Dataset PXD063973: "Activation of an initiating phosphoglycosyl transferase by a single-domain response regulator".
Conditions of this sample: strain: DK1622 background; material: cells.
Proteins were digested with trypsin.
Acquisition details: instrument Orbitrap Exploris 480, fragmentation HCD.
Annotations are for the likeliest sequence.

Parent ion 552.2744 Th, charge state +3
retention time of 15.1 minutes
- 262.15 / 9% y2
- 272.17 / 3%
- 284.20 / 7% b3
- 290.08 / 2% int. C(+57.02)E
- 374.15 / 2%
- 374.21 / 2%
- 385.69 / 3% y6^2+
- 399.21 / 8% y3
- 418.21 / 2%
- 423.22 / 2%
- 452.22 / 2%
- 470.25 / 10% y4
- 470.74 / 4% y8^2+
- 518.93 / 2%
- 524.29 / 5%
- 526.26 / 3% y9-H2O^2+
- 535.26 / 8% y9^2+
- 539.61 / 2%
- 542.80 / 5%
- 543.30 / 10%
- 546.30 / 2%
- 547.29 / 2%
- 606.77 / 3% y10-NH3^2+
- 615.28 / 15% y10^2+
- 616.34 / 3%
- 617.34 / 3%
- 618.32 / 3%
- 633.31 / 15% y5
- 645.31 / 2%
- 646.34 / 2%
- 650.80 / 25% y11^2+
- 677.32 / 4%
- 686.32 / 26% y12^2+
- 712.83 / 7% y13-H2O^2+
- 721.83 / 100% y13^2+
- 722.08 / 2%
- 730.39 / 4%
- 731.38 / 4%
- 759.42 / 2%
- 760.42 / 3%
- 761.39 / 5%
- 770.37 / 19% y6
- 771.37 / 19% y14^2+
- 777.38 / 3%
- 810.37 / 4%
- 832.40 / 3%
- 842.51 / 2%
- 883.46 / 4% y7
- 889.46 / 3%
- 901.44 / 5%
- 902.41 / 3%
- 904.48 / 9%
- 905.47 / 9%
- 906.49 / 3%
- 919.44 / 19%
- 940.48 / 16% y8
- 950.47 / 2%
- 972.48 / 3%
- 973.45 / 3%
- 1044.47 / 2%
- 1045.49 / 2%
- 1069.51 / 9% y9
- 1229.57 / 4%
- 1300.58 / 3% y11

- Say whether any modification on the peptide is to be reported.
  Yes; carbamidomethylation on C6.

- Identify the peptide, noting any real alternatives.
  IVAAAC(+57.02)EGLHYAHSR
Est. probability: 0.99

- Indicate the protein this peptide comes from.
  Serine/threonine protein kinase (MXAN_2586, Q1D968), residues 119 to 133.